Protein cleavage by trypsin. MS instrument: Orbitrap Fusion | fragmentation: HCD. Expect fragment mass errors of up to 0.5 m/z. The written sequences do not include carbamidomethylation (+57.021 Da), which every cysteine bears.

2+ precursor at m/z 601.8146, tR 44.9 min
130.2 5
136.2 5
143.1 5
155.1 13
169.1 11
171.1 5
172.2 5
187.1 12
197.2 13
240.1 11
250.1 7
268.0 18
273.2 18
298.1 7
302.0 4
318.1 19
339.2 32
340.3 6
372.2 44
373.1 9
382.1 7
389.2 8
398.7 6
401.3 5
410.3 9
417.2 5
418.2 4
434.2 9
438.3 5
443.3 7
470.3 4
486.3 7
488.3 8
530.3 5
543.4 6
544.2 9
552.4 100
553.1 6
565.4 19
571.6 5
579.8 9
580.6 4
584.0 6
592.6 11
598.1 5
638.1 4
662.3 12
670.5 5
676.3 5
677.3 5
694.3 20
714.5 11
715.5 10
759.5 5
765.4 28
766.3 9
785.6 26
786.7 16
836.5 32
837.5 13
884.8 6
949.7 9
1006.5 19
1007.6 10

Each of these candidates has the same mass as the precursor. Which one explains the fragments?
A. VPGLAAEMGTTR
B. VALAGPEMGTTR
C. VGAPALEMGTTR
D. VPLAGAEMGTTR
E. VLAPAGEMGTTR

A, VPGLAAEMGTTR. Matched fragment ions of the b and y series: 12 for A, 6 for B, 6 for C, 9 for D and 5 for E.

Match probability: 0.99
Marked peaks:
y(4)	434.2
y(5)	565.4
y(6)	694.3
y(7)	765.4
y(8)	836.5
y(9)	949.7
y(10)	1006.5
y(11)++	552.4
b(2)	197.2
b(5)	438.3
y(4)-NH3	417.2
y(6)-H2O	676.3
y(6)-NH3	677.3
a(2)	169.1
a(5)	410.3
y(7) iso1	766.3
y(8) iso1	837.5
y(10) iso1	1007.6